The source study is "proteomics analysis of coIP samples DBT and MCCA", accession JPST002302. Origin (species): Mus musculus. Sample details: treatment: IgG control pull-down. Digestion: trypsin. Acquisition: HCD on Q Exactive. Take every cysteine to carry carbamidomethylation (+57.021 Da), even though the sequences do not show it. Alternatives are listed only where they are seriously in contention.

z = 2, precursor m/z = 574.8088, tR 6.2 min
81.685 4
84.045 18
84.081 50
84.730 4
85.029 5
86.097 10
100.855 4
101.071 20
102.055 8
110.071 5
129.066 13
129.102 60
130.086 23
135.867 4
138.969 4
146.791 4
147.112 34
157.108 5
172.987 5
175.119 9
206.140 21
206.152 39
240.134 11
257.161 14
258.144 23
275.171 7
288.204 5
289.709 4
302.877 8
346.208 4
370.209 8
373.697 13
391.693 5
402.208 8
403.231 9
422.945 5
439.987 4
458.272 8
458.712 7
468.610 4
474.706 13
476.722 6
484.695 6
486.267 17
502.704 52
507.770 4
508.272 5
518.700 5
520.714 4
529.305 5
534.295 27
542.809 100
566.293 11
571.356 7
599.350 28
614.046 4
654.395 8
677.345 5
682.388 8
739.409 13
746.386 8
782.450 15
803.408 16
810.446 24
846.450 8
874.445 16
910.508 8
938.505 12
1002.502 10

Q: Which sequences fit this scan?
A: RTEVLM(+15.99)GAQK (99%)

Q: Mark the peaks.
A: 84.05 = imm. E-H2O, 84.08 = imm. K-NH3, 86.10 = imm. L/I, 101.07 = imm. Q, 102.06 = imm. E, 129.10 = y_1-H2O, 130.09 = y_1-NH3, 147.11 = y_1, 257.16 = y_2-H2O, 258.14 = y_2-NH3, 275.17 = y_2, 346.21 = y_3, 373.70 = b_6++, 402.21 = b_7++, 403.23 = y_4, 458.27 = a_4, 486.27 = b_4, 542.81 = parent-CH4SO++, 566.29 = parent-NH3++, 571.36 = a_5, 599.35 = b_5, 682.39 = b_6-CH4SO, 739.41 = b_7-CH4SO, 746.39 = b_6, 803.41 = b_7, 810.45 = b_8-CH4SO, 846.45 = a_8, 874.45 = b_8, 938.51 = b_9-CH4SO, 1002.50 = b_9